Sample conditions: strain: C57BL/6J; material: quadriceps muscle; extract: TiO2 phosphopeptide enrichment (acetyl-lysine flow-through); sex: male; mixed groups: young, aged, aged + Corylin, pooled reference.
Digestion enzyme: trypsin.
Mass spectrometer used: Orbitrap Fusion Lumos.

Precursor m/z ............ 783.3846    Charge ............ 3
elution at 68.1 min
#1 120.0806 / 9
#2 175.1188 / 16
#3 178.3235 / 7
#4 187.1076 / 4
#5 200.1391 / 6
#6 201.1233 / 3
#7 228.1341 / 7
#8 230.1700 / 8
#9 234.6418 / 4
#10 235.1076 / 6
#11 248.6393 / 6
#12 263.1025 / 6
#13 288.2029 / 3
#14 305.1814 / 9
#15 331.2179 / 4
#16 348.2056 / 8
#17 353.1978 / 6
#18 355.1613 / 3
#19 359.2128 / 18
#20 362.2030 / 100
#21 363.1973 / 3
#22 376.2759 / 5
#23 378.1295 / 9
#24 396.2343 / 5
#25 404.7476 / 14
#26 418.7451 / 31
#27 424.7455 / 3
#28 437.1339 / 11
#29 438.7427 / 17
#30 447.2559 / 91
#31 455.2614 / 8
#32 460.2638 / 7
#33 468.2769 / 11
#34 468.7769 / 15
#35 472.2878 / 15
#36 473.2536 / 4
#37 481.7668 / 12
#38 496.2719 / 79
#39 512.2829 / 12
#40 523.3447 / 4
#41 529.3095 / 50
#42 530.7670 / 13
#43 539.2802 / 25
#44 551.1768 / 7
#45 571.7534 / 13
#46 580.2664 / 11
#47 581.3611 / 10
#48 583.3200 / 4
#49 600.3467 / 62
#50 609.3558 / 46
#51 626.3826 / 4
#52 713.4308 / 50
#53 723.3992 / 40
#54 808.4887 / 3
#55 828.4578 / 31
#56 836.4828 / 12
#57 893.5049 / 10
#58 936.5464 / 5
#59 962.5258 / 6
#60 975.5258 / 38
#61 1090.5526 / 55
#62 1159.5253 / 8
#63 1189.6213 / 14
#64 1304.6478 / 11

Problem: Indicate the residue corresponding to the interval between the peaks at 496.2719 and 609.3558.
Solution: The gap equals 113.0839 and corresponds to leucine or isoleucine (L/I), which has a residue mass of 113.0841.

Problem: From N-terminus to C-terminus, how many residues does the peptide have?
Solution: Length: 19 residues.

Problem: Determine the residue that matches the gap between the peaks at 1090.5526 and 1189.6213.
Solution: It works out to 99.0687, which fits valine (V) (residue mass 99.0684).

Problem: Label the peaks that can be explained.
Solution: 175.1188 (y1 +R) | 288.2029 (y2 +I) | 472.2878 (y4 +PS) | 529.3095 (y5 +G) | 600.3467 (y6 +A) | 713.4308 (y7 +I) | 828.4578 (y8 +D) | 975.5258 (y9 +F) | 1090.5526 (y10 +D) | 1189.6213 (y11 +V) | 1304.6478 (y12 +D) | 359.2128 (b1 +[TMT6plex]-E) | 496.2719 (b2 +H) | 248.6393 (b2++) | 609.3558 (b3 +I) | 305.1814 (b3++) | 723.3992 (b4 +N) | 362.2030 (b4++) | 836.4828 (b5 +L) | 418.7451 (b5++) | 893.5049 (b6 +G) | 447.2559 (b6++) | 1159.5253 (b8 +C[Trioxidation]D) | 580.2664 (b8++) | 455.2614 (y4-NH3) | 228.1341 (y4-NH3++) | 512.2829 (y5-NH3) | 583.3200 (y6-NH3) | 353.1978 (b4-H2O++) | 438.7427 (b6-NH3++) | 571.7534 (b8-NH3++) | 331.2179 (a1) | 468.2769 (a2) | 581.3611 (a3) | 808.4887 (a5) | 201.1233 (internal-SI) | 235.1076 (internal-DF-CO) | 263.1025 (internal-DF) | 378.1295 (internal-DFD) | 437.1339 (internal-LGC[Trioxidation]D) | 120.0806 (immonium F) | 230.1700 (tag ion)

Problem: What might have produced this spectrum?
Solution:
  [TMT6plex]-EHINLGC[Trioxidation]DVDFDIAGPSIR (prob. 90%)

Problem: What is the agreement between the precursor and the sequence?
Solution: The calculated value is m/z 783.3845, and the resulting error is +0.1 ppm.

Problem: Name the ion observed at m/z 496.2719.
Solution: At m/z 496.2719 the ion is b2, which denotes the first 2 residues (EH), charge 1+.

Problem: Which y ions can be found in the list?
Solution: y1, y2, y4, y5, y6, y7, y8, y9, y10, y11 and y12.

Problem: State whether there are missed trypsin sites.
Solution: No missed cleavages.